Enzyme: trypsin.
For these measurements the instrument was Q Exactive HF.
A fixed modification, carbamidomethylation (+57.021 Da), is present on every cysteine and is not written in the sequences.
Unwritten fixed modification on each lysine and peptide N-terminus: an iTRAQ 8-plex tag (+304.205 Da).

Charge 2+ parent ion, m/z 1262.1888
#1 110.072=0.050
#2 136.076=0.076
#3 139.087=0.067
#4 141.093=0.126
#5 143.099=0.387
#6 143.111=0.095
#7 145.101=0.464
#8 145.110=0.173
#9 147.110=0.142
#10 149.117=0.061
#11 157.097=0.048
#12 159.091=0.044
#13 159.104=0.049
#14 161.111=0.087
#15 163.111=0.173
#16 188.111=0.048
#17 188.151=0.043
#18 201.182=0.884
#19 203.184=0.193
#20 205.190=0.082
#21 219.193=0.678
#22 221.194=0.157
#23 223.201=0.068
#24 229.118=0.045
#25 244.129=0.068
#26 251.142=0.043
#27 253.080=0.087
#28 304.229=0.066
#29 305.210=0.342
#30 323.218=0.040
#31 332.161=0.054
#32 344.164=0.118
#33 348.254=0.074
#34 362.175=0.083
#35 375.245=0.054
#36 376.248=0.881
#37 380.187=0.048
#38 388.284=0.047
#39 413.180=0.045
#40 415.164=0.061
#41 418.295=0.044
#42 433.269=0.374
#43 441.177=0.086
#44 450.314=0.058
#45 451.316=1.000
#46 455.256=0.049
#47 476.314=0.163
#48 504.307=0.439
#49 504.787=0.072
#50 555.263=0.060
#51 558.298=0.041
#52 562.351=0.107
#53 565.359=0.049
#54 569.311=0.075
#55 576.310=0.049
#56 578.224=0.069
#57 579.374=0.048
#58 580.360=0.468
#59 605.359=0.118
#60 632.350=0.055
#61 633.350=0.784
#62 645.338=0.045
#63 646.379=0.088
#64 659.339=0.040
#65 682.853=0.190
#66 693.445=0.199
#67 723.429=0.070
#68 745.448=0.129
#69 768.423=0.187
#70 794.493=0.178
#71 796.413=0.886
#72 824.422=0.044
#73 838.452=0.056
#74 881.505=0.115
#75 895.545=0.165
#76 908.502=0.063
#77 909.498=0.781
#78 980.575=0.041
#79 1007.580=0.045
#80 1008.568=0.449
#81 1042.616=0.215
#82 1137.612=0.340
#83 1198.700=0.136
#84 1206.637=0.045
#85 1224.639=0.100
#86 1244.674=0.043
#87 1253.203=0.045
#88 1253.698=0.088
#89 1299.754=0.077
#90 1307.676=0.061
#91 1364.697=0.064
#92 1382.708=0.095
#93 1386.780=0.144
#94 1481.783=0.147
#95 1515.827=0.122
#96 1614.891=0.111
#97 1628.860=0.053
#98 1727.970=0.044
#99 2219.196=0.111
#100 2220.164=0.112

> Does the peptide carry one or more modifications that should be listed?
No modifications to list.

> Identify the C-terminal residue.
Lysine, K.

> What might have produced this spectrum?
AGAEYIVESTGVFTTIEK (secure)

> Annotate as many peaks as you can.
[(136.076, "Y immonium"), (157.097, "int. GV"), (229.118, "int. VE"), (348.254, "a1"), (376.248, "b1"), (433.269, "b2"), (451.316, "y1"), (476.314, "a3"), (504.307, "b3"), (562.351, "y2-H2O"), (580.360, "y2"), (605.359, "a4"), (633.350, "b4"), (693.445, "y3"), (768.423, "a5"), (794.493, "y4"), (796.413, "b5"), (881.505, "a6"), (895.545, "y5"), (909.498, "b6"), (980.575, "a7"), (1008.568, "b7"), (1042.616, "y6"), (1137.612, "b8"), (1198.700, "y8"), (1206.637, "b9-H2O"), (1224.639, "b9"), (1253.203, "precursor-H2O 2+"), (1253.698, "precursor-NH3 2+"), (1299.754, "y9"), (1307.676, "b10-H2O"), (1364.697, "b11-H2O"), (1382.708, "b11"), (1386.780, "y10"), (1481.783, "b12"), (1515.827, "y11"), (1614.891, "y12"), (1628.860, "b13"), (1727.970, "y13")]

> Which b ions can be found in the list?
b1, b2, b3, b4, b5, b6, b7, b8, b9, b11, b12 and b13.

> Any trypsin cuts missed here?
No missed cleavages.

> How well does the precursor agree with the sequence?
Calc. m/z 1262.1937, error -3.9 ppm.

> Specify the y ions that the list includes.
y1, y2, y3, y4, y5, y6, y8, y9, y10, y11, y12 and y13.